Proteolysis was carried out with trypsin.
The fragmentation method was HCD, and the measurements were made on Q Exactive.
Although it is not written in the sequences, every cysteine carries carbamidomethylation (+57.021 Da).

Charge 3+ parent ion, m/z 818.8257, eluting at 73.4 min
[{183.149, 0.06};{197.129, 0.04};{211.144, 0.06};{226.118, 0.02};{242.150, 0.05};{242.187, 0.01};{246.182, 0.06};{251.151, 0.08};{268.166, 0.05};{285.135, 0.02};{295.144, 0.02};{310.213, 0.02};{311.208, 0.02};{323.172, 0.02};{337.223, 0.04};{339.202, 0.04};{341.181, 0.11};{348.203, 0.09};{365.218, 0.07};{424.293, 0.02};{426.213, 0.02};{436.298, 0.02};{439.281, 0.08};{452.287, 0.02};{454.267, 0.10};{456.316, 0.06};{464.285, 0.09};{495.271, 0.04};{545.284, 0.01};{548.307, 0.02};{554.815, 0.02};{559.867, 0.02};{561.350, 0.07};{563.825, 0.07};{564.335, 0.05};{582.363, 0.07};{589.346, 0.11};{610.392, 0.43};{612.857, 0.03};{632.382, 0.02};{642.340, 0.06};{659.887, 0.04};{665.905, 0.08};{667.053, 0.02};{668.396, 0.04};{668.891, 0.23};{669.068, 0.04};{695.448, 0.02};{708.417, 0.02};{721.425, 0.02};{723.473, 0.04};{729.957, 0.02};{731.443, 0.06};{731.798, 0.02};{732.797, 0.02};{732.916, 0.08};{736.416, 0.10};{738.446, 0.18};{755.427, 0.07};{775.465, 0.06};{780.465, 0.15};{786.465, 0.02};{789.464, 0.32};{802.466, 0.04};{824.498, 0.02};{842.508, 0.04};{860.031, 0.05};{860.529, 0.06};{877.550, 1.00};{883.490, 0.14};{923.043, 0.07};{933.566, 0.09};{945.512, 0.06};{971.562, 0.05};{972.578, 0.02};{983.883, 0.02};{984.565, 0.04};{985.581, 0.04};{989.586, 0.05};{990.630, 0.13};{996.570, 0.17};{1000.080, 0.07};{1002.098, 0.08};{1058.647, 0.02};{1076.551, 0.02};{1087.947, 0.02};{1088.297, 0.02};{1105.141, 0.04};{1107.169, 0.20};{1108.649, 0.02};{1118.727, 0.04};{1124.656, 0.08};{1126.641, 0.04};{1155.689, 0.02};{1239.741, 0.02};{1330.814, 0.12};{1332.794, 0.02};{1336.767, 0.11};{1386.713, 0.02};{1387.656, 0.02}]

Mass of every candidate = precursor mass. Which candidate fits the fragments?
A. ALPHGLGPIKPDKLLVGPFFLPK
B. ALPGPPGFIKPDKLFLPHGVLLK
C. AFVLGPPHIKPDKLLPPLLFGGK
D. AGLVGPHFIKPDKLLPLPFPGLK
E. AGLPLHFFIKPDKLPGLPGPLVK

E, i.e. AGLPLHFFIKPDKLPGLPGPLVK.

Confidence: very strong, 99%
Matched peaks: [(877.550, "y9"), (610.392, "y6"), (789.464, "b14²⁺"), (1107.169, "y20²⁺"), (738.446, "y20³⁺"), (996.570, "b9"), (780.465, "b14-H2O²⁺"), (883.490, "b8"), (990.630, "y10"), (1330.814, "y13"), (1336.767, "b12"), (589.346, "b6"), (341.181, "internal-KPD"), (454.267, "internal-IKPD"), (736.416, "b7"), (933.566, "y17²⁺"), (464.285, "internal-PGPLV"), (348.203, "internal-PLH"), (439.281, "y9²⁺"), (1124.656, "b10"), (1002.098, "y18²⁺"), (732.916, "b13²⁺"), (665.905, "y13²⁺"), (251.151, "internal-LH"), (365.218, "internal-PGLP"), (755.427, "internal-PLHFFI"), (561.350, "a6"), (923.043, "b17²⁺"), (1000.080, "b19²⁺"), (183.149, "internal-LP-CO"), (246.182, "y2"), (642.340, "internal-PLHFF"), (211.144, "internal-LP"), (860.529, "y9-NH3"), (456.316, "y4"), (268.166, "internal-GLP"), (860.031, "y16²⁺"), (242.150, "b3"), (971.562, "b18²⁺"), (339.202, "b4"), (1105.141, "b21²⁺"), (1118.727, "y11"), (495.271, "internal-PLHF"), (723.473, "y7"), (285.135, "internal-HF"), (1058.647, "y19²⁺"), (452.287, "b5"), (295.144, "internal-FF"), (729.957, "y14²⁺"), (708.417, "a7"), (424.293, "a5"), (311.208, "a4"), (559.867, "y11²⁺"), (310.213, "internal-PLV"), (545.284, "internal-LHFF"), (242.187, "internal-IK")]